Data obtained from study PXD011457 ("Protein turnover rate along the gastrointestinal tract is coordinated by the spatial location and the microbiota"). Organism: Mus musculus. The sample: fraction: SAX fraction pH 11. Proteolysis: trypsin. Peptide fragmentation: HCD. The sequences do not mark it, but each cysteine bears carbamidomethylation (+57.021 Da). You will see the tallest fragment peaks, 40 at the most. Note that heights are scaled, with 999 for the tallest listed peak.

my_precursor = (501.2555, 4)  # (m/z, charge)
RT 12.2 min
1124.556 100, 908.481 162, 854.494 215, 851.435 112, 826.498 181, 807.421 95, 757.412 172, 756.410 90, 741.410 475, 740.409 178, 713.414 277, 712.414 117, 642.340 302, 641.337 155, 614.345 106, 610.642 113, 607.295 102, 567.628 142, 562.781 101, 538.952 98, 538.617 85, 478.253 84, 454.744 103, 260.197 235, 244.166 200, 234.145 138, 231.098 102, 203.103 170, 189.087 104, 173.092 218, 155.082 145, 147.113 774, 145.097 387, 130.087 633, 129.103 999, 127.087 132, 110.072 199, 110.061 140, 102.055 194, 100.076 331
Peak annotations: 147.113 is y1 +K, 234.145 is y2 +S, 908.481 is y9, 454.744 is y9^2+, 1124.556 is y11 +SE, 562.781 is y11^2+, 807.421 is y15^2+, 538.617 is y15^3+, 567.628 is y16^3+ +S, 610.642 is y17^3+ +E, 173.092 is b2 +AT, 129.103 is y1-H2O, 130.087 is y1-NH3, 155.082 is b2-H2O, 145.097 is a2, 478.253 is internal SPRH, 102.055 is immonium E, 110.072 is immonium H, 538.952 is y15^3+ iso1
Interpretation: ATESPRHVSESSGRSLSSK 0.90
PTMs: none | Formula: C80H136N28O32 | Theoretical neutral mass: 2000.9875 Da | Error: +2.7 ppm | Bond coverage: 7 of 18 | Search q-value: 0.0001 | Order taken from the database: A1-T2, P5-V8, S9-E10, S11-S17